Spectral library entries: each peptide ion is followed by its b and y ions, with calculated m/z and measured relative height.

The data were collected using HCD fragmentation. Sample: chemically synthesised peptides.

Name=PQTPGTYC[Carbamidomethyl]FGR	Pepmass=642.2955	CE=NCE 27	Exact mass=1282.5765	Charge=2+
| m/z | Relative [%] | label |
| ---: | ---: | ---: |
| 226.119 | 56 | b2 |
| 232.140 | 2 | y2 |
| 327.166 | 47 | b3 |
| 379.209 | 2 | y3 |
| 479.216 | 16 | y8^2 |
| 529.740 | 11 | y9^2 |
| 539.240 | 3 | y4 |
| 593.769 | 1 | y10^2 |
| 702.303 | 4 | y5 |
| 803.350 | 4 | y6 |
| 860.372 | 7 | y7 |
| 957.425 | 100 | y8 |
| 1058.472 | 50 | y9 |
| 1186.531 | 4 | y10 |

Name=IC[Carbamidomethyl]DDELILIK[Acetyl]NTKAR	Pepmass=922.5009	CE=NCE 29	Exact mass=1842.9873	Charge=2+
| m/z | Relative [%] | label |
| ---: | ---: | ---: |
| 175.119 | 4 | y1 |
| 274.122 | 15 | b2 |
| 374.251 | 4 | y3 |
| 389.149 | 8 | b3 |
| 504.176 | 9 | b4 |
| 589.342 | 15 | y5 |
| 633.218 | 25 | b5 |
| 728.430 | 5 | y12^2 |
| 746.303 | 24 | b6 |
| 759.447 | 44 | y6 |
| 785.944 | 5 | y13^2 |
| 859.387 | 18 | b7 |
| 865.959 | 17 | y14^2 |
| 872.531 | 42 | y7 |
| 972.471 | 11 | b8 |
| 985.615 | 100 | y8 |
| 1098.699 | 54 | y9 |
| 1211.783 | 23 | y10 |
| 1340.826 | 8 | y11 |
| 1455.853 | 3 | y12 |
| 1570.880 | 18 | y13 |

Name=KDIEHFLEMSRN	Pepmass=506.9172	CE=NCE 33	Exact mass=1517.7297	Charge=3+
| m/z | Relative [%] | label |
| ---: | ---: | ---: |
| 133.061 | 17 | y1 |
| 244.129 | 9 | b2 |
| 254.121 | 1 | y4^2 |
| 289.162 | 4 | y2 |
| 312.161 | 44 | b5^2 |
| 357.213 | 3 | b3 |
| 375.184 | 5 | y6^2 |
| 376.194 | 25 | y3 |
| 385.695 | 25 | b6^2 |
| 442.237 | 10 | b7^2 |
| 448.718 | 3 | y7^2 |
| 486.256 | 12 | b4 |
| 507.234 | 74 | y4 |
| 517.248 | 27 | y8^2 |
| 572.279 | 3 | b9^2 |
| 581.769 | 8 | y9^2 |
| 623.315 | 70 | b5 |
| 636.277 | 100 | y5 |
| 695.825 | 44 | y11^2 |
| 749.361 | 73 | y6 |
| 770.383 | 13 | b6 |
| 883.467 | 1 | b7 |
| 896.429 | 27 | y7 |
| 1033.488 | 5 | y8 |
| 1162.531 | 1 | y9 |

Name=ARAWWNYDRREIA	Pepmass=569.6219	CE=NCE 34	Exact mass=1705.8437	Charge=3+
| m/z | Relative [%] | label |
| ---: | ---: | ---: |
| 203.139 | 4 | y2 |
| 228.146 | 10 | b2 |
| 299.183 | 5 | b3 |
| 322.696 | 100 | y5^2 |
| 336.174 | 5 | b5^2 |
| 380.209 | 6 | y6^2 |
| 461.741 | 4 | y7^2 |
| 485.262 | 35 | b4 |
| 488.283 | 4 | y4 |
| 518.762 | 4 | y8^2 |
| 611.802 | 19 | y9^2 |
| 671.341 | 25 | b5 |
| 704.841 | 36 | y10^2 |
| 740.360 | 67 | y11^2 |
| 785.384 | 19 | b6 |
| 1063.474 | 23 | b8 |

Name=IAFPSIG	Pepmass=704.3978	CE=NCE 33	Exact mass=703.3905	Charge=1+
| m/z | Relative [%] | label |
| ---: | ---: | ---: |
| 185.128 | 16 | b2 |
| 189.123 | 15 | y2 |
| 276.155 | 12 | y3 |
| 332.197 | 6 | b3 |
| 373.208 | 100 | y4 |
| 516.282 | 3 | b5 |
| 520.277 | 21 | y5 |

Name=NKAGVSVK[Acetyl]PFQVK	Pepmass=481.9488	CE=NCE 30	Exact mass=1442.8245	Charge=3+
| m/z | Relative [%] | label |
| ---: | ---: | ---: |
| 147.113 | 10 | y1 |
| 243.145 | 5 | b2 |
| 246.181 | 2 | y2 |
| 309.684 | 16 | y5^2 |
| 314.182 | 2 | b3 |
| 371.204 | 2 | b4 |
| 374.240 | 6 | y3 |
| 394.737 | 10 | y6^2 |
| 444.271 | 5 | y7^2 |
| 470.272 | 12 | b5 |
| 521.308 | 10 | y4 |
| 557.304 | 13 | b6 |
| 601.351 | 2 | y11^2 |
| 618.361 | 100 | y5 |
| 656.373 | 17 | b7 |
| 788.466 | 15 | y6 |
| 826.478 | 2 | b8 |
| 887.535 | 2 | y7 |

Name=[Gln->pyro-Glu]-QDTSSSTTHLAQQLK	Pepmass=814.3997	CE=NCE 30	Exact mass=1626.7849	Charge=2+
| m/z | Relative [%] | label |
| ---: | ---: | ---: |
| 147.113 | 62 | y1 |
| 227.066 | 3 | b2 |
| 260.197 | 56 | y2 |
| 328.114 | 44 | b3 |
| 388.255 | 31 | y3 |
| 415.146 | 40 | b4 |
| 419.251 | 12 | y7^2 |
| 469.775 | 13 | y8^2 |
| 502.178 | 18 | b5 |
| 516.314 | 34 | y4 |
| 520.298 | 15 | y9^2 |
| 556.746 | 7 | b11^2 |
| 563.814 | 33 | y10^2 |
| 587.351 | 100 | y5 |
| 589.210 | 2 | b6 |
| 607.330 | 39 | y11^2 |
| 620.776 | 9 | b12^2 |
| 650.846 | 32 | y12^2 |
| 684.805 | 14 | b13^2 |
| 700.435 | 69 | y6 |
| 701.370 | 52 | y13^2 |
| 741.347 | 6 | b14^2 |
| 758.884 | 3 | y14^2 |
| 837.494 | 84 | y7 |
| 928.364 | 52 | b9 |
| 938.542 | 56 | y8 |
| 1039.589 | 41 | y9 |
| 1041.448 | 49 | b10 |
| 1112.485 | 56 | b11 |
| 1126.621 | 36 | y10 |
| 1213.654 | 18 | y11 |
| 1240.544 | 46 | b12 |
| 1300.686 | 4 | y12 |
| 1368.603 | 49 | b13 |
| 1481.687 | 24 | b14 |

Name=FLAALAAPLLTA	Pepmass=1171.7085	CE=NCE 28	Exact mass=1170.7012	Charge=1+
| m/z | Relative [%] | label |
| ---: | ---: | ---: |
| 191.103 | 2 | y2 |
| 261.160 | 4 | b2 |
| 304.187 | 10 | y3 |
| 332.197 | 20 | b3 |
| 403.234 | 41 | b4 |
| 417.271 | 3 | y4 |
| 514.324 | 100 | y5 |
| 516.318 | 22 | b5 |
| 585.361 | 42 | y6 |
| 587.355 | 65 | b6 |
| 656.398 | 5 | y7 |
| 658.392 | 77 | b7 |
| 755.445 | 12 | b8 |
| 769.482 | 3 | y8 |
| 868.529 | 21 | b9 |
| 981.613 | 14 | b10 |
| 1082.661 | 7 | b11 |

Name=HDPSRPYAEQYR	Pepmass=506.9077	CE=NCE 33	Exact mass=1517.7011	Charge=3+
| m/z | Relative [%] | label |
| ---: | ---: | ---: |
| 175.119 | 3 | y1 |
| 253.093 | 29 | b2 |
| 297.143 | 2 | b5^2 |
| 466.241 | 2 | y3 |
| 591.270 | 1 | b10^2 |
| 633.815 | 100 | y10^2 |
| 666.321 | 2 | y5 |
| 691.328 | 14 | y11^2 |
| 926.437 | 5 | y7 |

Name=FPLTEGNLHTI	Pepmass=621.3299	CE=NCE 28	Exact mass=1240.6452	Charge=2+
| m/z | Relative [%] | label |
| ---: | ---: | ---: |
| 132.102 | 6 | y1 |
| 233.150 | 18 | y2 |
| 245.128 | 56 | b2 |
| 358.213 | 17 | b3 |
| 370.208 | 20 | y3 |
| 459.260 | 9 | b4 |
| 483.293 | 4 | y4 |
| 499.269 | 3 | y9^2 |
| 505.259 | 28 | b9^2 |
| 547.796 | 100 | y10^2 |
| 555.783 | 32 | b10^2 |
| 588.303 | 5 | b5 |
| 597.336 | 2 | y5 |
| 645.324 | 1 | b6 |
| 654.357 | 22 | y6 |
| 759.367 | 3 | b7 |
| 783.400 | 25 | y7 |
| 872.451 | 17 | b8 |
| 884.447 | 73 | y8 |
| 997.531 | 82 | y9 |
| 1009.510 | 9 | b9 |
| 1094.584 | 13 | y10 |
| 1110.558 | 5 | b10 |

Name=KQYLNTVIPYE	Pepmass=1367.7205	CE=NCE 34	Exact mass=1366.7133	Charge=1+
| m/z | Relative [%] | label |
| ---: | ---: | ---: |
| 257.161 | 11 | b2 |
| 311.124 | 4 | y2 |
| 408.177 | 26 | y3 |
| 420.224 | 19 | b3 |
| 521.261 | 10 | y4 |
| 533.308 | 36 | b4 |
| 620.329 | 5 | y5 |
| 647.351 | 23 | b5 |
| 748.399 | 27 | b6 |
| 847.467 | 100 | b7 |
| 960.551 | 99 | b8 |
| 1057.604 | 2 | b9 |
| 1220.667 | 4 | b10 |

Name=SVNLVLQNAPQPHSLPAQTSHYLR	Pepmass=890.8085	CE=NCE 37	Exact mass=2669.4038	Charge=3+
| m/z | Relative [%] | label |
| ---: | ---: | ---: |
| 175.119 | 11 | y1 |
| 187.108 | 37 | b2 |
| 288.203 | 4 | y2 |
| 301.151 | 100 | b3 |
| 338.182 | 3 | y5^2 |
| 414.235 | 40 | b4 |
| 451.266 | 7 | y3 |
| 513.303 | 7 | b5 |
| 536.780 | 4 | y9^2 |
| 588.325 | 6 | y4 |
| 626.387 | 1 | b6 |
| 675.357 | 7 | y5 |
| 705.368 | 8 | y12^2 |
| 753.894 | 29 | y13^2 |
| 776.405 | 9 | y6 |
| 866.450 | 14 | y15^2 |
| 901.968 | 6 | y16^2 |
| 904.464 | 5 | y7 |
| 958.990 | 3 | y17^2 |
| 975.501 | 5 | y8 |
| 1023.019 | 1 | y18^2 |
| 1072.553 | 93 | y9 |
| 1079.561 | 10 | y19^2 |
| 1129.095 | 3 | y20^2 |
| 1185.637 | 19 | y10 |
| 1272.670 | 29 | y11 |
| 1409.728 | 8 | y12 |
| 1506.781 | 37 | y13 |
| 1634.840 | 2 | y14 |
| 1731.893 | 10 | y15 |

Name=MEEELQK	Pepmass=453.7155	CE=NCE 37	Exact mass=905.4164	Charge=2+
| m/z | Relative [%] | label |
| ---: | ---: | ---: |
| 147.113 | 73 | y1 |
| 261.090 | 86 | b2 |
| 275.171 | 100 | y2 |
| 388.255 | 82 | y3 |
| 390.133 | 23 | b3 |
| 517.298 | 50 | y4 |
| 519.176 | 12 | b4 |
| 646.341 | 98 | y5 |
| 775.383 | 98 | y6 |